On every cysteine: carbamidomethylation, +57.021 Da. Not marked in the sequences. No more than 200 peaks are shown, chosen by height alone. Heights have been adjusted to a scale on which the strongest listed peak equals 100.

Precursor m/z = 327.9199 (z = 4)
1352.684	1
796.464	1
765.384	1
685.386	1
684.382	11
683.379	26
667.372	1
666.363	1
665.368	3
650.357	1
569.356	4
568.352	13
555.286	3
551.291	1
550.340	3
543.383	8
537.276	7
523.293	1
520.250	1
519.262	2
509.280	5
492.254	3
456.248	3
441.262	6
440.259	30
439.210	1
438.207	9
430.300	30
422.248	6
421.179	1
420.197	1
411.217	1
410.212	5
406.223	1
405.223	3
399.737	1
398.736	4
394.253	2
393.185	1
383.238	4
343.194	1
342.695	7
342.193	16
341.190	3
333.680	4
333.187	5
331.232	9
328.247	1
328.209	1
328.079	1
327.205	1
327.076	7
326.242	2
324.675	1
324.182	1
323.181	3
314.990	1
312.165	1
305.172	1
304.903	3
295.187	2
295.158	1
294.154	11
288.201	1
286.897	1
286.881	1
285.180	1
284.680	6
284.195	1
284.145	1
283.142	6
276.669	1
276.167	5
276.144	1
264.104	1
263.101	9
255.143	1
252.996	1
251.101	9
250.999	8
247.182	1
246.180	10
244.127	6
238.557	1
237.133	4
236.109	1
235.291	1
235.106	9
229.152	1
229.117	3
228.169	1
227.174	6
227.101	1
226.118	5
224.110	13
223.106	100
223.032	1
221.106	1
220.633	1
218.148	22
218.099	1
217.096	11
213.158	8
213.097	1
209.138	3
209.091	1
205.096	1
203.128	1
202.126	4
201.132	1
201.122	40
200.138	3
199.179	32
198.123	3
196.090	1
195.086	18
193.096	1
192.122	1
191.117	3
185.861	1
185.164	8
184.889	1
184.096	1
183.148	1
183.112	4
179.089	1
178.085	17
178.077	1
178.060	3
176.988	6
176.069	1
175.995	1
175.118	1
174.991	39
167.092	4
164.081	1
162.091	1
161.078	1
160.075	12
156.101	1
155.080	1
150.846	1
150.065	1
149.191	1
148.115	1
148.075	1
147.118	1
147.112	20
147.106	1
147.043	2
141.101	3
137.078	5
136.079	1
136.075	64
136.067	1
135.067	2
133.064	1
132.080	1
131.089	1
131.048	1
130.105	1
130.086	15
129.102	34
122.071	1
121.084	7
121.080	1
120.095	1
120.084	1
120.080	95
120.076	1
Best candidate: SYFDLN(deam)KGHVK (99%)
Elemental formula: C60H89N15O18; Theoretical neutral mass: 1307.6510 Da; Intensity explained: 63%; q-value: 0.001; Precursor neutral mass: 1307.650 Da
Marked peaks: 120.080 imm F | 129.102 y1-H2O | 130.086 y1-NH3 | 130.105 y1-H2O 13C | 131.089 y1-NH3 13C | 136.075 imm Y | 137.078 imm Y 13C | 147.112 y1 | 148.115 y1 13C | 167.092 internal-GH-CO | 195.086 internal-GH | 196.090 internal-GH 13C | 201.122 internal-DL-CO | 202.126 internal-DL-CO 13C | 203.128 internal-DL-CO 13C2 | 209.138 internal-HV-CO | 220.633 y4 2+ | 223.106 a2 | 224.110 a2 13C | 228.169 y2-H2O | 229.117 internal-DL | 229.152 y2-NH3 | 235.106 internal-FD-CO | 236.109 internal-FD-CO 13C | 237.133 internal-HV | 244.127 internal-N(deam)K | 246.180 y2 | 247.182 y2 13C | 251.101 b2 | 263.101 internal-FD | 264.104 internal-FD 13C | 276.167 y5-NH3 2+ | 276.669 y5-NH3 2+ 13C | 284.680 y5 2+ | 285.180 y5 2+ 13C | 294.154 internal-GHV | 295.158 internal-GHV 13C | 323.181 internal-KGH | 333.680 y6-NH3 2+ | 342.193 y6 2+ | 342.695 y6 2+ 13C | 343.194 y6 2+ 13C2 | 383.238 y3 | 398.736 y7 2+ | 422.248 y4-H2O | 438.207 internal-N(deam)KGH | 439.210 internal-N(deam)KGH 13C | 440.259 y4 | 441.262 y4 13C | 456.248 y8 2+ | 568.352 y5 | 569.356 y5 13C | 683.379 y6 | 684.382 y6 13C | 685.386 y6 13C2 | 796.464 y7

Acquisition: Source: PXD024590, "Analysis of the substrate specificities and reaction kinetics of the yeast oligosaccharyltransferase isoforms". The sample was obtained from Saccharomyces cerevisiae. The study compares the two isoforms of the yeast oligosaccharyltransferase complex, containing either Ost3p or Ost6p, purified from engineered strains that express only one isoform. Mass spectrometry of the purified complexes measured glycosylation site occupancy (after EndoH treatment) and site-specific glycan profiles on the complex glycoproteins Stt3p, Wbp1p and Ost1p. Kinetic assays with synthetic peptides and lipid-linked oligosaccharides were done separately by UPLC. Experimental condition: strain: BY4742 derivative; material: purified oligosaccharyltransferase complex; genotype: OST3 complex only (ost6 deletion, OST3 overexpression, OST4-1D4 tag); extract: tryptic peptides, EndoH deglycosylated. Enzyme used for proteolysis: trypsin. Instrument used: Q Exactive. Fragmentation used: HCD.